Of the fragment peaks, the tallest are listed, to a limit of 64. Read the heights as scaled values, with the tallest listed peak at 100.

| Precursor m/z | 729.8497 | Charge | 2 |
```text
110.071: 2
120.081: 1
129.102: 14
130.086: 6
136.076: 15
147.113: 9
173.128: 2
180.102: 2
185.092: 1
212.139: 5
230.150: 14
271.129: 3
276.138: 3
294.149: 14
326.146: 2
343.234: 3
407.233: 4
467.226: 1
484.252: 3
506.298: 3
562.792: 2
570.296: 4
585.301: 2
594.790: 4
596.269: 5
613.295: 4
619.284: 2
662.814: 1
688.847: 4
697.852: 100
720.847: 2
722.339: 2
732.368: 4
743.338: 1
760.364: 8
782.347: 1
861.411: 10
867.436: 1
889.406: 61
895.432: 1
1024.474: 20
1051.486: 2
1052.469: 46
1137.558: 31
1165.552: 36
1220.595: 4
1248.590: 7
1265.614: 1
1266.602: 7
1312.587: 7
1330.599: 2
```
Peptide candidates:
* (fo)-LEGREFEYLM(ox)K	90%
Molecular formula: C65H99N15O21S | Theoretical neutral mass: 1457.6861 Da | Explained intensity: 91% | Bond coverage: 8 of 10 | Species: Homo sapiens | Precursor neutral mass: 1457.685 Da | Order taken from the database: L1-E2, G3-R4
Assignments: precursor-CH4SO++ 697.852, b7 889.406, b8 1052.469, b9 1165.552, a9 1137.558, a8 1024.474, Imm-Y 136.076, y2-CH4SO 230.150, y1-H2O 129.102, y2 294.149, a7 861.411, y1 147.113, b6 760.364, b10-CH4SO 1248.590, b10 1312.587, y1-NH3 130.086, b5-NH3 596.269, b5 613.295, y4 570.296, y9++ 594.790, a6 732.368, y3 407.233, y4-CH4SO 506.298, y3-CH4SO 343.234, b4 484.252, y2-H2O 276.138, b2 271.129, precursor-H2O++ 720.847, y9-CH4SO++ 562.792, a5 585.301, b6-NH3 743.338, Imm-F 120.081, b4-NH3 467.226

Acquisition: Sample from Homo sapiens. The study examines how ferroptosis-induced reactive oxygen species oxidise and activate O-GlcNAc transferase (OGT), which O-GlcNAcylates FOXK2 to drive SLC7A11 transcription and ferroptosis resistance in hepatocellular carcinoma. Immunoprecipitated FOXK2 and gel-purified OGT were digested and analysed by LC-MS/MS to map O-GlcNAcylation and oxidation sites. Sample details: material: immunoprecipitated FOXK2 protein; extract: FOXK2 immunoprecipitation, S-Trap digest. The digest was prepared with trypsin. Instrument: Orbitrap Fusion Lumos, HCD.